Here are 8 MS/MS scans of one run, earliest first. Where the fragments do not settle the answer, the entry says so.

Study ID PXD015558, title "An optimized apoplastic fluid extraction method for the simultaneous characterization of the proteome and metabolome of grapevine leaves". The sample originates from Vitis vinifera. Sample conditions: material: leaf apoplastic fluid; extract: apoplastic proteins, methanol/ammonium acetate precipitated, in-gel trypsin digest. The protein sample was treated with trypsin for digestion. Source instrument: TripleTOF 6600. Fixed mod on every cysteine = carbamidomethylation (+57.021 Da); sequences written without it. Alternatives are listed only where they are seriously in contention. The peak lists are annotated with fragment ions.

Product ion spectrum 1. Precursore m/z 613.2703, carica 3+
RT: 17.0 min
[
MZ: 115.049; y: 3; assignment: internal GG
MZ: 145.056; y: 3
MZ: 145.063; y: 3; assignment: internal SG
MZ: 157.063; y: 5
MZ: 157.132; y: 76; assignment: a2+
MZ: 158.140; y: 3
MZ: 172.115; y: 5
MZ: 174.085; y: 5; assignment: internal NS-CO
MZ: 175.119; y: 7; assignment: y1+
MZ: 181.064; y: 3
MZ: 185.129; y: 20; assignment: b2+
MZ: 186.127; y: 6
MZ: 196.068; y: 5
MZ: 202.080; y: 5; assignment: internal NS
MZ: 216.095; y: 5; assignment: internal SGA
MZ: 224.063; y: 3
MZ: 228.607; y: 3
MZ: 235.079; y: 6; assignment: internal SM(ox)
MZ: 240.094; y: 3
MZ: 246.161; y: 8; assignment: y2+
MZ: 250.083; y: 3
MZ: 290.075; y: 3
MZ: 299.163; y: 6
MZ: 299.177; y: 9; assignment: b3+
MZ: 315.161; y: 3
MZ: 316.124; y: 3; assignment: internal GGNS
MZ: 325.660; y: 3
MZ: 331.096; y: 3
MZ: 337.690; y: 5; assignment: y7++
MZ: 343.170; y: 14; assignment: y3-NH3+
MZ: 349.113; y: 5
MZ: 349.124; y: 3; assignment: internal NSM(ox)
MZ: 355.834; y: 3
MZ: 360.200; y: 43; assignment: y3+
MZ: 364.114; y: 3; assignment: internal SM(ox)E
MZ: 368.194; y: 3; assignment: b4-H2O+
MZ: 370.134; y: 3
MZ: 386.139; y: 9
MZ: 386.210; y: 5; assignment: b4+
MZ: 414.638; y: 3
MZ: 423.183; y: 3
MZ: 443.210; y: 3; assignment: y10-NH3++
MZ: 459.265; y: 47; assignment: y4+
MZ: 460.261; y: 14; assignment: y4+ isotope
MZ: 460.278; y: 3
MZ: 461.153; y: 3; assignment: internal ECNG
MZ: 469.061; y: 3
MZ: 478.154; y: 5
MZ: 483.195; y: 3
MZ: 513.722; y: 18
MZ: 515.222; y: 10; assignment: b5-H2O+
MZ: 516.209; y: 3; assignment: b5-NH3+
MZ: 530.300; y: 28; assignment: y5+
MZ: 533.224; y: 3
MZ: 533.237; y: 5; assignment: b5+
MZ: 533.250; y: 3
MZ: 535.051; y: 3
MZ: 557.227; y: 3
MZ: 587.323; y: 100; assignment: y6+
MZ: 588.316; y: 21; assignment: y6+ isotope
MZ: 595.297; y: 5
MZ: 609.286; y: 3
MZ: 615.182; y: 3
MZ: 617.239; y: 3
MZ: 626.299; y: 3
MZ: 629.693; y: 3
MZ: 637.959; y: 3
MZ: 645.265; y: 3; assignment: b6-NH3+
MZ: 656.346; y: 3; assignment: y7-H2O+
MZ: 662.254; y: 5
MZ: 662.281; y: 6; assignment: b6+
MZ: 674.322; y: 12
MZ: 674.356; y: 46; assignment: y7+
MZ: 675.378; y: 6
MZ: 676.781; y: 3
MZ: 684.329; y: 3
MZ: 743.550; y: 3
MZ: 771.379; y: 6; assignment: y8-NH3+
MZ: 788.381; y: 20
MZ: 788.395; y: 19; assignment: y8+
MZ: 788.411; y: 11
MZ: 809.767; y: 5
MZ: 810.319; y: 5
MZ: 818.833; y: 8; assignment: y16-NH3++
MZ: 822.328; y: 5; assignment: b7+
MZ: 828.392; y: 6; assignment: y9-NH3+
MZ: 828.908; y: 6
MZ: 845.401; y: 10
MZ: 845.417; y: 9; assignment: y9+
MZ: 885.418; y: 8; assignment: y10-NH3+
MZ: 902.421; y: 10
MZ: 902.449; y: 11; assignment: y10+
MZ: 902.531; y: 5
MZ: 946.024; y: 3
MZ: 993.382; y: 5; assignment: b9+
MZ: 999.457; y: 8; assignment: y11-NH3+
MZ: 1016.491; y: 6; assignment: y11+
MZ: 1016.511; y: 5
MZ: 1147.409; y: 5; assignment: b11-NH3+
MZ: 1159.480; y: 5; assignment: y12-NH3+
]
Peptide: AINSM(ox)ECNGGNSGAVNAR - high
Modifications: oxidation on M5
Chemical formula: C69H116N26O29S2
Intensity explained: 70%

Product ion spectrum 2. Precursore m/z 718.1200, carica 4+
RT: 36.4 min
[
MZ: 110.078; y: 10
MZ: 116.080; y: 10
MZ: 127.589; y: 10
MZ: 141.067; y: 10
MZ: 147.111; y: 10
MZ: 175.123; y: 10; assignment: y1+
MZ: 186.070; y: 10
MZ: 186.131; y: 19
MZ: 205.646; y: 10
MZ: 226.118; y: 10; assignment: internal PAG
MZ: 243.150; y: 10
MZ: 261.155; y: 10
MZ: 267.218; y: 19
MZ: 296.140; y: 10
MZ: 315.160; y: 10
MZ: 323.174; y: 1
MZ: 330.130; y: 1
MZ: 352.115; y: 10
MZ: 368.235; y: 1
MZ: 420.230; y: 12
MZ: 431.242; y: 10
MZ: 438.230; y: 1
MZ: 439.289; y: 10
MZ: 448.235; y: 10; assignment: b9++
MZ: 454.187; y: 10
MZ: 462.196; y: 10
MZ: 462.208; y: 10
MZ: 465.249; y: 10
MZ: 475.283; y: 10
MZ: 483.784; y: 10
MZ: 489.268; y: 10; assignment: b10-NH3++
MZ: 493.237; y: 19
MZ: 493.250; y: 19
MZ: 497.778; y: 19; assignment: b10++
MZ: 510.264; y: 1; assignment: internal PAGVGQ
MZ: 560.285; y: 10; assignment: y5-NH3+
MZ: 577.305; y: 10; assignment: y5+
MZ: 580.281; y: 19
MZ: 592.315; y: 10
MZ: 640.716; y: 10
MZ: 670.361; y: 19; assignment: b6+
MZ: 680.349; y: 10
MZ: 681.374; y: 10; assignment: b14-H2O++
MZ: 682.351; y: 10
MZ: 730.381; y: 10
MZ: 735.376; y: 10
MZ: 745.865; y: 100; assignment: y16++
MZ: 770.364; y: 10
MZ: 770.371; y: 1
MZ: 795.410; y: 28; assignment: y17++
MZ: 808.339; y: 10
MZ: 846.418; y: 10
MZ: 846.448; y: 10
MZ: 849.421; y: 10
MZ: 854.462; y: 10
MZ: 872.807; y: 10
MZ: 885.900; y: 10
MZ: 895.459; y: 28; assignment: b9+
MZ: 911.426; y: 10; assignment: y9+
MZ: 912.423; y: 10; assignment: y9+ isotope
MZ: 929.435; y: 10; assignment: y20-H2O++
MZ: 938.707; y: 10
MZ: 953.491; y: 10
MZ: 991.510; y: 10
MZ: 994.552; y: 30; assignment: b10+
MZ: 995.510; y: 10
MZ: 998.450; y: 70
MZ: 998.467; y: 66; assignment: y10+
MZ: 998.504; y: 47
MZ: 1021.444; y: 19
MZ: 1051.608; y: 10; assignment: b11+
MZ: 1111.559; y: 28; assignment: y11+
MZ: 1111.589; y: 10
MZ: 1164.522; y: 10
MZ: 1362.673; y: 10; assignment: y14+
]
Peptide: SKLHGFPAGVGQTVGAGGHISGGGYGTMLR - fairly high
Modifications: none
Chemical formula: C125H197N39O37S
Intensity explained: 40%

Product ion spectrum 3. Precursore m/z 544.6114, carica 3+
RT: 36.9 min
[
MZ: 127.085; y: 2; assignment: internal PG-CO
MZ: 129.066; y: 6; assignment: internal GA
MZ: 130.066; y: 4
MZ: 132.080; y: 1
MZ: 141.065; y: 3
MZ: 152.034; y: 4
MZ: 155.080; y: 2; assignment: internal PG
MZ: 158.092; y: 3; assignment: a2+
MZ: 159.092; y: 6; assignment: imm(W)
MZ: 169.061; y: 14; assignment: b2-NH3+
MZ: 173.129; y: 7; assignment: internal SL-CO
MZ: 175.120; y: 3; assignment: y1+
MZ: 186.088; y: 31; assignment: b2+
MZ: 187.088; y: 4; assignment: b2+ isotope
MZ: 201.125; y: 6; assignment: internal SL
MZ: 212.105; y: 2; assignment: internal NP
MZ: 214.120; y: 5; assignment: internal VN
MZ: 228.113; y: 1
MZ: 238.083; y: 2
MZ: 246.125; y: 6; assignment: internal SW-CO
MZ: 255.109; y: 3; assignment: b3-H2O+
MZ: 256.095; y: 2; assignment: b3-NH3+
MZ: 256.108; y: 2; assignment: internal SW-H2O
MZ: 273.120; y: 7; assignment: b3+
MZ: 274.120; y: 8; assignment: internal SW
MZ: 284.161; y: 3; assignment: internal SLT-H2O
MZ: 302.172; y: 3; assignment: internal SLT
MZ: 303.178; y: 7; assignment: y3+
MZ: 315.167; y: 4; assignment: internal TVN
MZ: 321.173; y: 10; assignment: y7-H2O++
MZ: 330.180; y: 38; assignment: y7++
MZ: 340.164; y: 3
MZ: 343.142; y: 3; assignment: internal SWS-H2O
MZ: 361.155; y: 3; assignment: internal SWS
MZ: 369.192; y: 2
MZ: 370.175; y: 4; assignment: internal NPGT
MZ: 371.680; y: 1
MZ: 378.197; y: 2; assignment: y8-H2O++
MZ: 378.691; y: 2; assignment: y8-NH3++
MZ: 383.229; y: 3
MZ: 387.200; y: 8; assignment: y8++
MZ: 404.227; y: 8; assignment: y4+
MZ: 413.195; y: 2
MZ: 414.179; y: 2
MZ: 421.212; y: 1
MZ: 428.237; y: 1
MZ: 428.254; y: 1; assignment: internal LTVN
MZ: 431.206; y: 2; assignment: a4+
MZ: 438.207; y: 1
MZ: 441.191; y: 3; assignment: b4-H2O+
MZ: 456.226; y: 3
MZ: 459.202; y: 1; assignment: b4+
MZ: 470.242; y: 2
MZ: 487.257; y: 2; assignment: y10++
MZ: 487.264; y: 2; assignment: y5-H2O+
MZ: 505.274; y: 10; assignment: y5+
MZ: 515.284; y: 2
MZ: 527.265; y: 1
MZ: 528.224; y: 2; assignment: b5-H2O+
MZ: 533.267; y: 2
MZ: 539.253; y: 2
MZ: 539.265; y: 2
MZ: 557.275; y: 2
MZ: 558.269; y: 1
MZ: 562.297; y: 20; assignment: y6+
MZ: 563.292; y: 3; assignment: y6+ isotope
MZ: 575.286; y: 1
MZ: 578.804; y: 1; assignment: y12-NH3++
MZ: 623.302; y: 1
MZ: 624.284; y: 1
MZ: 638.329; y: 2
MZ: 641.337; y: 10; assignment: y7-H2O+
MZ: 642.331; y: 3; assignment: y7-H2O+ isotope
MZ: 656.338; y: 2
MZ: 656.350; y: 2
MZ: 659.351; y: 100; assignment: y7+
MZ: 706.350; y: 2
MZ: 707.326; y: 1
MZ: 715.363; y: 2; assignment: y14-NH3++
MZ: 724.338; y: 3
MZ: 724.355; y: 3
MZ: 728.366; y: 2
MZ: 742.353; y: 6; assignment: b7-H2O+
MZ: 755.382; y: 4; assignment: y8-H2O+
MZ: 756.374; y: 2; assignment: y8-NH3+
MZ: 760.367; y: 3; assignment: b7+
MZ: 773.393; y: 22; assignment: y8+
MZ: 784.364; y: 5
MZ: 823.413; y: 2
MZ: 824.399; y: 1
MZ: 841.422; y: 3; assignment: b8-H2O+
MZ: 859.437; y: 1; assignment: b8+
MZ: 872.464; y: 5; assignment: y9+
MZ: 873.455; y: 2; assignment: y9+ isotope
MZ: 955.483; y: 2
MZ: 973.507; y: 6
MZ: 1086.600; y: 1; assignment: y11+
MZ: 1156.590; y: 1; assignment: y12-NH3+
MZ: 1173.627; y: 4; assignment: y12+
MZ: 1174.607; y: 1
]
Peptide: GQSWSLTVNPGTTGAR - high
Modifications: none
Chemical formula: C69H110N22O24
Intensity explained: 83%

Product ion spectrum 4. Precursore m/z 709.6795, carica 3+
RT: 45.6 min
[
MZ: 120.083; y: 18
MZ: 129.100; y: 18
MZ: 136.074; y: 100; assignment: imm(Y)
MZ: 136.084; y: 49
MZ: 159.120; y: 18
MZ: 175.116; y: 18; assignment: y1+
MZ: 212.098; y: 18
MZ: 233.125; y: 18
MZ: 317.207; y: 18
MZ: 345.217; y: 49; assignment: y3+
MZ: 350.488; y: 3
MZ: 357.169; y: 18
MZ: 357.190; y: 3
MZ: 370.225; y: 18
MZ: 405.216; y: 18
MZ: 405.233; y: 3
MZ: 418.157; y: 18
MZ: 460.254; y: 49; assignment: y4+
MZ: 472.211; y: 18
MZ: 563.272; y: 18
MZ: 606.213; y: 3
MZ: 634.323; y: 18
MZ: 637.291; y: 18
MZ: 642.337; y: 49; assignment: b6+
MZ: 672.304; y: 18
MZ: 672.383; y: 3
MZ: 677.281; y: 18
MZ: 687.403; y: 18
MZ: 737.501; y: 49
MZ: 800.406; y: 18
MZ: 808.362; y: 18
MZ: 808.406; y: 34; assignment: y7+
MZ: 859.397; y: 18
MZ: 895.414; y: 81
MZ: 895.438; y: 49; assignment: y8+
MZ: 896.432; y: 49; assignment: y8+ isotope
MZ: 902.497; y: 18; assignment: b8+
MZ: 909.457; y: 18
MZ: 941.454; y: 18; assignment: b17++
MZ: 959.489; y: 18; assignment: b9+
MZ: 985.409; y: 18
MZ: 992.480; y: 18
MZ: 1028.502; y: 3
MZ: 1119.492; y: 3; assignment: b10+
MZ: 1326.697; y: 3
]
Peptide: KLGDLDPYGCLSAYNDVAR - high
Modifications: only the fixed ones
Chemical formula: C92H143N25O31S
Intensity explained: 43%

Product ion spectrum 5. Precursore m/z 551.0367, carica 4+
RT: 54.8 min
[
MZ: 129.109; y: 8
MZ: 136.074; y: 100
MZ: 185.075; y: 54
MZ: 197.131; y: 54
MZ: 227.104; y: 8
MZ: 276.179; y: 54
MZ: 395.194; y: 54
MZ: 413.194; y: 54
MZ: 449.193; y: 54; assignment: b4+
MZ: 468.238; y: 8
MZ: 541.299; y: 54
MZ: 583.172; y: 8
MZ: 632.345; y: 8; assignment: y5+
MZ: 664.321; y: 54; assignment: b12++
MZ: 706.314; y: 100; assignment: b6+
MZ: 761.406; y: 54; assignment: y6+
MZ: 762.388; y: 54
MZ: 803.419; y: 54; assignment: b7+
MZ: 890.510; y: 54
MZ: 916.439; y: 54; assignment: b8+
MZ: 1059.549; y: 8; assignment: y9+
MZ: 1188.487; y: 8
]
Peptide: SDFVKEPIPENALEGLWTR - fairly high
Modifications: none
Chemical formula: C100H153N25O31
Intensity explained: 40%

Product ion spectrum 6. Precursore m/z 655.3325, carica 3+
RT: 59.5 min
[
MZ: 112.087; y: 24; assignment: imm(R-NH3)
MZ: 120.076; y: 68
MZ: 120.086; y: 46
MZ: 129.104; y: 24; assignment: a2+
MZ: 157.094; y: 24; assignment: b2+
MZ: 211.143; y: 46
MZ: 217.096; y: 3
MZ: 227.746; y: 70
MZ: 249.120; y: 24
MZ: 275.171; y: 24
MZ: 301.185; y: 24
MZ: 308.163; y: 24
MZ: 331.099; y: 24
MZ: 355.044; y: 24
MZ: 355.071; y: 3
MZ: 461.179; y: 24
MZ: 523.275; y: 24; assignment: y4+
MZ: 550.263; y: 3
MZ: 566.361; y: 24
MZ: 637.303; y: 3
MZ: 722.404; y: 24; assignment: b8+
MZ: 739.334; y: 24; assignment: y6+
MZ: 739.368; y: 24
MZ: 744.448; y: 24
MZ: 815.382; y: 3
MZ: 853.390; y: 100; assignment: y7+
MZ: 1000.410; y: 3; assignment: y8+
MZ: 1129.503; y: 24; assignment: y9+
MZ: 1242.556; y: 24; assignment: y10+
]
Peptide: GVAIGNPLLEFNTDFNSR - fairly high
Modifications: none
Chemical formula: C87H134N24O28
Intensity explained: 38%

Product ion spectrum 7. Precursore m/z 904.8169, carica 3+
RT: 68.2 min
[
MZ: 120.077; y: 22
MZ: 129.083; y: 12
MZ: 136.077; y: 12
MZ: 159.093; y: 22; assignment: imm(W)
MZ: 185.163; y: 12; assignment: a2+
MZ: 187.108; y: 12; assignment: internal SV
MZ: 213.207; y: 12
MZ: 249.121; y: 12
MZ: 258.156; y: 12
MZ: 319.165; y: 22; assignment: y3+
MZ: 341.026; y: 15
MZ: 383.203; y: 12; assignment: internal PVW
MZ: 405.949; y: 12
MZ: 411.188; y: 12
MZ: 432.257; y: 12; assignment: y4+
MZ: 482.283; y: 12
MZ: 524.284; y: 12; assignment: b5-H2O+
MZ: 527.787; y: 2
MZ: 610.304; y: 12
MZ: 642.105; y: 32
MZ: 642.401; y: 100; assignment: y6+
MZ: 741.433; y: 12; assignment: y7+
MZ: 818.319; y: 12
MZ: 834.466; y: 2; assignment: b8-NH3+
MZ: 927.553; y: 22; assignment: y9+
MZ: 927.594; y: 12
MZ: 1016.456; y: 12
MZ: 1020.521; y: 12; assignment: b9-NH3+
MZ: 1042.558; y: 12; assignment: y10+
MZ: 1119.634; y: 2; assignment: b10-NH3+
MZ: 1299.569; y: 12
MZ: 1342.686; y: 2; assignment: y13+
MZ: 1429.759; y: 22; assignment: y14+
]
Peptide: IVQNSIPVWVFSGDQDSVVPLLGSR - fairly high
Modifications: none
Chemical formula: C123H194N32O37
Intensity explained: 56%

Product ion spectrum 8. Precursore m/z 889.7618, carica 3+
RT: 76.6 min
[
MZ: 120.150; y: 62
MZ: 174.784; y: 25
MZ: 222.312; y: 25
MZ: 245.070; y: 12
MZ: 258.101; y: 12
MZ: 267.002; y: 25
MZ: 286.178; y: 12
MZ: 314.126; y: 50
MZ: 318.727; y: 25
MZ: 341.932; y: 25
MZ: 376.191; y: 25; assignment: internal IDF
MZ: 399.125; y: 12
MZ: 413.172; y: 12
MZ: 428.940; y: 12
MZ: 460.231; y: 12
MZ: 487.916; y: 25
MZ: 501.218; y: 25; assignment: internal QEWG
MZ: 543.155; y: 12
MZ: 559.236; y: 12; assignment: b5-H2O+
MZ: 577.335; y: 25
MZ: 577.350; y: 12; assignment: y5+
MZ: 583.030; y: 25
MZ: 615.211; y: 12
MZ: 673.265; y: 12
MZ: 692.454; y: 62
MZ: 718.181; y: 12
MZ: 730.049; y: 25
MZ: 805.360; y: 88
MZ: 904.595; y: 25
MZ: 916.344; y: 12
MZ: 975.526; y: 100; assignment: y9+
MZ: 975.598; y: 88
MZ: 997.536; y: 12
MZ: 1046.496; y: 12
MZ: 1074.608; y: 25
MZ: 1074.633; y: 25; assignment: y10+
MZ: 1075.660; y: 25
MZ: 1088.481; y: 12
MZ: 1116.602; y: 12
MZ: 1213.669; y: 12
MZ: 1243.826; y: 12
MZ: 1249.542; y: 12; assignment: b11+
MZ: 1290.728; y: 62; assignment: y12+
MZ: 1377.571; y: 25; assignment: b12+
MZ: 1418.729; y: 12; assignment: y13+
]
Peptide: DGFQEWGDSNIQDTVAVIDFLAAR - low